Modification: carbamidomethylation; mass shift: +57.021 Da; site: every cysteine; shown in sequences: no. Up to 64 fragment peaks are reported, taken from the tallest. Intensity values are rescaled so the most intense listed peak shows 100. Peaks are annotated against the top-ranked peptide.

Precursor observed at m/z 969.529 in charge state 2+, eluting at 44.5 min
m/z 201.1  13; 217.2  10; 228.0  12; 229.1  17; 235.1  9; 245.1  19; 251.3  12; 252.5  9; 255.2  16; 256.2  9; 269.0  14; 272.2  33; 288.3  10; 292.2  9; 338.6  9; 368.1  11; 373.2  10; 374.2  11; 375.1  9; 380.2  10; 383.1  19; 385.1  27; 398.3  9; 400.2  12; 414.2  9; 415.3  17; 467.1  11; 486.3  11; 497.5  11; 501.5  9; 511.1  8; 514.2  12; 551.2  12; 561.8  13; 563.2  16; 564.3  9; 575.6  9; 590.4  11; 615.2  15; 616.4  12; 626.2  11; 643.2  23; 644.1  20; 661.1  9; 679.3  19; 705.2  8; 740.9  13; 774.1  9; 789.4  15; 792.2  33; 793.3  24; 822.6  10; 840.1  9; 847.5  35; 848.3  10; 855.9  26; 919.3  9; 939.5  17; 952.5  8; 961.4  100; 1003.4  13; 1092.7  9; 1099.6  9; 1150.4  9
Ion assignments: 272.2 [y2 +PR] | 400.2 [y3 +K] | 563.2 [y4 +Y] | 789.4 [y6 +LL] | 1099.6 [y8 +YF] | 229.1 [b2 +VE] | 385.1 [b3 +R] | 514.2 [b4 +E] | 643.2 [b5 +E] | 383.1 [y3-NH3] | 368.1 [b3-NH3] | 626.2 [b5-NH3] | 201.1 [a2] | 486.3 [a4] | 615.2 [a5] | 961.4 [parent-NH3 2+]
Rank 1: VEREEPVYFLLYKPR (prob. 0.99)
Mods: none
Elemental formula: C92H140N22O24
Theoretical neutral mass: 1937.0411 Da
Backbone bonds with an ion: 9 of 14
Protein: Ribosomal large subunit pseudouridine synthase B (rluB, P35159)
Protein positions: 55-69
Precursor neutral mass: 1937.043 Da
Residues whose order the peaks leave open: V1-E2, P6-V7, Y8-F9, P14-R15

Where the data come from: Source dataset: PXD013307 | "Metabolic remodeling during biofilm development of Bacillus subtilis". Organism: Bacillus subtilis subsp. subtilis NCIB 3610 = ATCC 6051 = DSM 10. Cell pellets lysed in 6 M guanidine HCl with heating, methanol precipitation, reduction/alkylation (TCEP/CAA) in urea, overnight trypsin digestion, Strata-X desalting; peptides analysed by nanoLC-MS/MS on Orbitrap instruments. The sample: strain: NCIB 3610; material: pellicle biofilm cells; time: 32 h. Protein cleavage by trypsin. Fragmentation was carried out by HCD. MS2 resolution: low (0.5 m/z tolerance).